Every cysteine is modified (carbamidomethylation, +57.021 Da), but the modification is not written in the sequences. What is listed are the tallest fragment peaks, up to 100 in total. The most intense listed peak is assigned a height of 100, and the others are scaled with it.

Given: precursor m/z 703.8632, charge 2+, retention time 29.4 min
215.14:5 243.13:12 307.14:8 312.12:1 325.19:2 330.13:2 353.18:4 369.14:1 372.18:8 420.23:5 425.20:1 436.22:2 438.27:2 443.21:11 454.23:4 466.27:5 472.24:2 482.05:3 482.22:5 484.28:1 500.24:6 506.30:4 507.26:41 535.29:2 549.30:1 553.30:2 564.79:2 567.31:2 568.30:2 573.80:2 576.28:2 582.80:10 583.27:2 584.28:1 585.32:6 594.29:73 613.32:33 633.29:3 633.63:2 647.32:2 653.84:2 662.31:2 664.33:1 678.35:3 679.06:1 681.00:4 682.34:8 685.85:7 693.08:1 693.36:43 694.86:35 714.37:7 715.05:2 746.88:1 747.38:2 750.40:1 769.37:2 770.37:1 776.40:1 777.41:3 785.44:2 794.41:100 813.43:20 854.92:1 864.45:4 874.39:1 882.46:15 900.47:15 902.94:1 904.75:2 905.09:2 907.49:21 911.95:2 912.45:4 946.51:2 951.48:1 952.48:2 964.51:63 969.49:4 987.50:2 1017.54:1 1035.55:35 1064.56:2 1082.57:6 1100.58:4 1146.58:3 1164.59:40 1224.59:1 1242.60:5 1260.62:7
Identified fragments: a2 at 215.14 | b2 at 243.13 | y2 at 307.14 | internal EEA-18 at 312.12 | internal EEA at 330.13 | b3 at 372.18 | y3 at 420.23 | b4-18 at 425.20 | b4 at 443.21 | a5 at 472.24 | b5-18 at 482.22 | b5 at 500.24 | y4 at 507.26 | y11-18^2 at 573.80 | y5-18 at 576.28 | y11^2 at 582.80 | a6 at 585.32 | y5 at 594.29 | b6 at 613.32 | y12^2 at 647.32 | y6 at 693.36 | prec-18^2 at 694.86 | b7 at 714.37 | y7-18 at 776.40 | a8 at 785.44 | y7 at 794.41 | b8 at 813.43 | b9-18 at 882.46 | b9 at 900.47 | y8 at 907.49 | y9-18 at 946.51 | y9 at 964.51 | b10-18 at 969.49 | b10 at 987.50 | y10-18 at 1017.54 | y10 at 1035.55 | b11-18 at 1082.57 | b11 at 1100.58 | y11-18 at 1146.58 | y11 at 1164.59 | b12-18 at 1242.60 | b12 at 1260.62
Putative IDs:
* LEEAGLTVSSLCK [99%]
Molecular formula: C59H103N15O22S | Error: -0.3 ppm | Cleavages seen: 12 of 12 | Source protein: Xanthine phosphoribosyltransferase (xpt, Q99WJ1) | Position in protein: 165-177 | Measured neutral mass: 1405.712 Da | Order taken from the database: none

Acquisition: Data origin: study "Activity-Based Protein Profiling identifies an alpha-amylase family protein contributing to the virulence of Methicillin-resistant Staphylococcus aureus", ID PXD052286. Sample origin: Staphylococcus aureus. Live cells labelled with biotinylated probes (2 µM) or DMSO, lysed in RIPA, streptavidin enrichment, on-bead trypsin digestion, C18 cleanup; nanoLC C18 60 min gradient, Orbitrap Exploris 480 DDA Top20; Proteome Discoverer 2.5. Conditions of this sample: strain: USA300 JE2; material: cells; medium: tryptic soy agar with 100 mM MgCl2; time: 24 h growth; extract: streptavidin enrichment of probe-labelled proteins. Peptides were produced with trypsin as the protease. Method used for fragmentation: CID.